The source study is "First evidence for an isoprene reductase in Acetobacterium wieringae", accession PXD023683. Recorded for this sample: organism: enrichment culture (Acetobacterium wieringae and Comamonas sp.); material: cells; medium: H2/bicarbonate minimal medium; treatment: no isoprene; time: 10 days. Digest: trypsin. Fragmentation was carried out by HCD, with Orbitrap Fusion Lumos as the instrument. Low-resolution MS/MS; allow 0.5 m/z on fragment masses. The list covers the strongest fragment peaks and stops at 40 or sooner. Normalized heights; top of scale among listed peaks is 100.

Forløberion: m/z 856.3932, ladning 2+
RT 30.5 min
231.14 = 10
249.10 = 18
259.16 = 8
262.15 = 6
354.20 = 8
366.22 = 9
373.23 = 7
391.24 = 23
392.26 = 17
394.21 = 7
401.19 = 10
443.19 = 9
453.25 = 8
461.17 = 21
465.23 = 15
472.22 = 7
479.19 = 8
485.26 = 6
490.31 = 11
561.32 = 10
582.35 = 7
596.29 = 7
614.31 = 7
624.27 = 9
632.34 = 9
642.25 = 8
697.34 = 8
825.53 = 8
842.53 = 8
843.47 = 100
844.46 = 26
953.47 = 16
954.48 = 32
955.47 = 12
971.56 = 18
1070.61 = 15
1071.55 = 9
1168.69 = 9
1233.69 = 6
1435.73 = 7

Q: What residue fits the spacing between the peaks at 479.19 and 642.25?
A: Observed difference: 163.06. Matching residue: tyrosine (Y). Residue mass: 163.06.

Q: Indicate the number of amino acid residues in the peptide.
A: 15 amino acid residues.

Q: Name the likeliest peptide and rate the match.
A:
1. EFSDYVQPNAAVEDK [99%]

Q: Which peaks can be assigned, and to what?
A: y2 (262.15), y3 (391.24), y4 (490.31), y5 (561.32), y6 (632.34), y8 (843.47), y9 (971.56), y10 (1070.61), y11 (1233.69), y13 (1435.73), b4 (479.19), b5 (642.25), y3-H2O (373.23), y4-H2O (472.22), y8-H2O (825.53), y9-H2O (953.47), y9-NH3 (954.48), b2-H2O (259.16), b4-H2O (461.17), b5-H2O (624.27), a2 (249.10), y8 isotope (844.46), y9-NH3 isotope (955.47), y10 isotope (1071.55)

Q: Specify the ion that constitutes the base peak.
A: The peak at m/z 843.47 is y8: the last 8 residues (PNAAVEDK), charge 1+.

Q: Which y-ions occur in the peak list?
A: y2, y3, y4, y5, y6, y8, y9, y10, y11 and y13.

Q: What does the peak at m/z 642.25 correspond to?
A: m/z: 642.25 | Ion: b5 | Description: the first 5 residues (EFSDY), charge 1+